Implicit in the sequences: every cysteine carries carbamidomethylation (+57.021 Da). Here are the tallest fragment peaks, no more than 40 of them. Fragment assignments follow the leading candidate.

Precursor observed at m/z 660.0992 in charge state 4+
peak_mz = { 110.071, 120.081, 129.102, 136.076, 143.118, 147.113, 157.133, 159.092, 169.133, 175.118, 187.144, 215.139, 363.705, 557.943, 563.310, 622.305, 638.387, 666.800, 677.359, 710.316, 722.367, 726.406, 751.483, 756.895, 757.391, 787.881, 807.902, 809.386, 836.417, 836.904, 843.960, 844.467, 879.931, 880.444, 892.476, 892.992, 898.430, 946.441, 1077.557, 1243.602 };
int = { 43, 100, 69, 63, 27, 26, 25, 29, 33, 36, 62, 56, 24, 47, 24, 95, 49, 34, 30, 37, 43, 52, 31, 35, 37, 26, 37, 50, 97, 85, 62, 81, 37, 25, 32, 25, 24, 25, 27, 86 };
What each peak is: 175.118: y1, 710.316: y6, 809.386: y7, 946.441: y8, 1243.602: y11, 622.305: y11++, 722.367: y13++, 787.881: y14++, 836.417: y15++, 557.943: y15+++, 879.931: y16++, 638.387: b6, 751.483: b7, 143.118: a2, 110.071: imm(H), 120.081: imm(F)
Rank 1: GLKEPILQSPMSLPSLHVFGDTDR 0.90
Monoisotopic mass: 2636.3632 Da
Precursor mass error: +1.7 ppm
Backbone bonds with an ion: 11 of 23
Protein: Esterase OVCA2 (Ovca2, Q9D7E3)
Location: 155-178
Observed mass: 2636.368 Da
Order taken from the database: G1-I6, S12-L13, P14-L16, F19-D23

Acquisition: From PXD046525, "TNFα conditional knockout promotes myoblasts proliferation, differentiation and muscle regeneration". The sample under study is from Mus musculus. The sample: material: primary myoblasts; genotype: floxed control (Tnf flox); time: 2 days differentiation; extract: nuclear protein fraction. Digestion protease: trypsin. Note that the data were acquired on Orbitrap Exploris 480 with HCD fragmentation.